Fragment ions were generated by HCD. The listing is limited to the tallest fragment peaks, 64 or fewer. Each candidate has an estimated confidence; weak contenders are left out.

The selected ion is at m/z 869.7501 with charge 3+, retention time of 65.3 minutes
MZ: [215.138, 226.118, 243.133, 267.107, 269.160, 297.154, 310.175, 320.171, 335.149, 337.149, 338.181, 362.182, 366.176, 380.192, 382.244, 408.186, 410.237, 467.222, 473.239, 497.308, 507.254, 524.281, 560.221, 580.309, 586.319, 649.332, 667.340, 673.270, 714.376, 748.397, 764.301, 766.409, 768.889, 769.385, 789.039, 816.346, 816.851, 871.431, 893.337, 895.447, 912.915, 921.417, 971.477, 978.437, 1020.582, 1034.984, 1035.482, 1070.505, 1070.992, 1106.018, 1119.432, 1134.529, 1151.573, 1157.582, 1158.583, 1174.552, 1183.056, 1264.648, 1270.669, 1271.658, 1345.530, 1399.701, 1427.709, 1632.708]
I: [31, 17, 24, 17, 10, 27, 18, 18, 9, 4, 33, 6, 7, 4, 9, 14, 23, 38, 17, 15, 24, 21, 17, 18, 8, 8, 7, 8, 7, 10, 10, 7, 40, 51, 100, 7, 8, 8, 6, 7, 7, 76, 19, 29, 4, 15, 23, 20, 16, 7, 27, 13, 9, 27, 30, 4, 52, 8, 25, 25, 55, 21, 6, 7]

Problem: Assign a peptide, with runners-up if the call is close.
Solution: {"IEPGAALNPLGTKPEPEEGENEC[+57.0215]R": "99%"}

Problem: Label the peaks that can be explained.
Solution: 335.149 is y2, 764.301 is y6, 893.337 is y7, 1119.432 is y9, 560.221 is y9^2, 1345.530 is y11, 673.270 is y11^2, 816.346 is y14^2, 921.417 is y16^2, 978.437 is y17^2, 1034.984 is y18^2, 1070.505 is y19^2, 1106.018 is y20^2, 1134.529 is y21^2, 1183.056 is y22^2, 789.039 is y22^3, 243.133 is b2, 766.409 is b8, 912.915 is y16-NH3^2, 1174.552 is y22-NH3^2, 748.397 is b8-H2O, 215.138 is a2, 226.118 is internal PGA, 297.154 is internal PGAA, 410.237 is internal PGAAL, 497.308 is internal PLGTK, 524.281 is internal PGAALN, 816.851 is y14^2 13C, 1035.482 is y18^2 13C
Probably mixed in: SIHELSVEQQLYYK (2+), giving 310.175 is y2, 338.181 is b3, 467.222 is b4, 473.239 is y3, 580.309 is b5, 586.319 is y4, 667.340 is b6, 714.376 is y5, 895.447 is b8, 971.477 is y7, 1151.573 is b10, 1157.582 is y9, 1264.648 is b11, 1270.669 is y10, 1399.701 is y11, 1427.709 is b12